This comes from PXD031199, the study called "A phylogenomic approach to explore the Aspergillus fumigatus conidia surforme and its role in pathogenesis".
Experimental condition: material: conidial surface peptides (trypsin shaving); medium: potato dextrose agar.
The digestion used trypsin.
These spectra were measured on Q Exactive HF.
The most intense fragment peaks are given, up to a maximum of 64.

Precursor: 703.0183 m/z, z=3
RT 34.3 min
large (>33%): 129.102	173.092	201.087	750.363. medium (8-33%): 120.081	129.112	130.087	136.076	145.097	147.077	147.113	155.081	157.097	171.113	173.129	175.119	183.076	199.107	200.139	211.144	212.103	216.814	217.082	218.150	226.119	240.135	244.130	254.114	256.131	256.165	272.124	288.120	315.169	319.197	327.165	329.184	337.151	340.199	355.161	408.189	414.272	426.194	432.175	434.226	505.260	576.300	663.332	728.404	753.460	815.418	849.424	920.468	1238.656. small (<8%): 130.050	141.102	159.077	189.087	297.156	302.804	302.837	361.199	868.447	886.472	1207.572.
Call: EAATAAKEKASEAVSSAADTAK
Match probability: 0.90
Formula: C86H147N25O36 | Calculated monoisotopic mass: 2106.0441 Da | Precursor mass error: -5.2 ppm | Intensity explained: 59% | Backbone bonds with an ion: 13 of 21 | Neutral mass: 2106.033 Da | Order not shown by the fragments: E1-A2, T4-K9, A10-E12
Fragment assignments: y1 +K at 147.113 | y2 +A at 218.150 | y3 +T at 319.197 | y4 +D at 434.226 | y5 +A at 505.260 | y6 +A at 576.300 | y7 +S at 663.332 | y8 +S at 750.363 | y9 +V at 849.424 | y10 +A at 920.468 | y13 +ASE at 1207.572 | b2 +EA at 201.087 | b3 +A at 272.124 | y1-H2O at 129.102 | y1-NH3 at 130.087 | y2-H2O at 200.139 | b2-H2O at 183.076 | b3-H2O at 254.114 | b4-H2O at 355.161 | b5-H2O at 426.194 | a2 at 173.092 | a3 at 244.130 | int(AS) at 159.077 | int(AV) at 171.113 | int(SE-CO) at 189.087 | int(SE) at 217.082 | int(ASE) at 288.120 | int(AATA) at 315.169 | int(AKE) at 329.184
Apparently also in the isolation window: GVVATPSAANPASTEPNKPAVK (3+, m/z 702.71): b2 at 157.097 | b3 at 256.165 | y4 at 414.272 | y7 at 753.460 | b10 at 868.447